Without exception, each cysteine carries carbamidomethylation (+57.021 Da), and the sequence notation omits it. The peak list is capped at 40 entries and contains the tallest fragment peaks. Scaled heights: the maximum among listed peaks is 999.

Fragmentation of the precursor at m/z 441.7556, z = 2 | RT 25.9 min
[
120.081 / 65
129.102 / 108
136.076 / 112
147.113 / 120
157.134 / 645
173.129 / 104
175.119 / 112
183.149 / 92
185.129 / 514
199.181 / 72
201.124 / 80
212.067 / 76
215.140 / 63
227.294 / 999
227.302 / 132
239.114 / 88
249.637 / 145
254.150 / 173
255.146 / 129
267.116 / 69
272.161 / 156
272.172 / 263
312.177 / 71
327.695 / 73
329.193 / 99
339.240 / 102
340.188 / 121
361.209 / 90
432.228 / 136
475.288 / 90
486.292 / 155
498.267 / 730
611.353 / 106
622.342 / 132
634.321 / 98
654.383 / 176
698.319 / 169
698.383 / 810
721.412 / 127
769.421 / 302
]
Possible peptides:
1) LASLPEPR (confidence 99%)
Mass error: -0.5 ppm; Share of listed intensity explained: 56%; Cleavages seen: 6 of 7; Species: Homo sapiens
Annotation:
157.134	a2
173.129	SL-CO internal
175.119	y1
185.129	b2
201.124	SL internal
249.637	y4²⁺
254.150	b3-H2O
255.146	y2-NH3
272.161	b3
272.172	y2
340.188	LPE internal
498.267	y4
611.353	y5
698.383	y6
769.421	y7

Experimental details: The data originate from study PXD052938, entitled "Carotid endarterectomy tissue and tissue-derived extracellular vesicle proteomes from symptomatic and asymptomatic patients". The specimen is from Homo sapiens. Enzymatic digestion was performed using trypsin. Fragmentation by HCD; spectra measured on Orbitrap Exploris 480.